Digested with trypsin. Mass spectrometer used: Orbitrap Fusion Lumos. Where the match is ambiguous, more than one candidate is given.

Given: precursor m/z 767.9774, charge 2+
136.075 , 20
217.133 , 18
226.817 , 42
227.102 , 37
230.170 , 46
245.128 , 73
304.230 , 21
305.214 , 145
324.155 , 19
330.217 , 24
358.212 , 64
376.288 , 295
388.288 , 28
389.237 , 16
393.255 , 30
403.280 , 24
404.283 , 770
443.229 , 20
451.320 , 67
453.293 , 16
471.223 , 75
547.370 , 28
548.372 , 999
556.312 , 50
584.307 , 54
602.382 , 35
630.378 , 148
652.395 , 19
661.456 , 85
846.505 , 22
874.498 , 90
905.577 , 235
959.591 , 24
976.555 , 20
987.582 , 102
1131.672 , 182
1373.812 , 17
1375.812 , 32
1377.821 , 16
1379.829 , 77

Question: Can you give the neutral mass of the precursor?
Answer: Neutral mass: 1533.940 Da; formula: (m/z − 1.00728) × 2.

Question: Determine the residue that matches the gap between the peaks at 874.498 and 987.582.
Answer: The match is leucine or isoleucine (L/I): gap 113.084, residue mass 113.084.

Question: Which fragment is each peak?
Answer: 217.13 = int. PF-CO, 227.10 = int. PE, 245.13 = int. PF, 305.21 = intact tag, 324.16 = int. PEP, 358.21 = int. PFI, 376.29 = a1, 404.28 = b1, 451.32 = y1, 453.29 = y5^2, 471.22 = int. PEPF, 548.37 = y2, 584.31 = int. PEPFI, 602.38 = a3, 630.38 = b3, 661.46 = y3, 846.51 = a5, 874.50 = b5, 905.58 = y5, 959.59 = a6, 987.58 = b6, 1131.67 = y7

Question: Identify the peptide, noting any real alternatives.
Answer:
1. [TMTpro]-VPEPFIPK[TMTpro], probability 0.99

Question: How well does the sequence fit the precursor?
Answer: The error is -0.9 ppm, given a calculated m/z of 767.9781.

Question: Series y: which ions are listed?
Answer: y1, y2, y3, y5 and y7.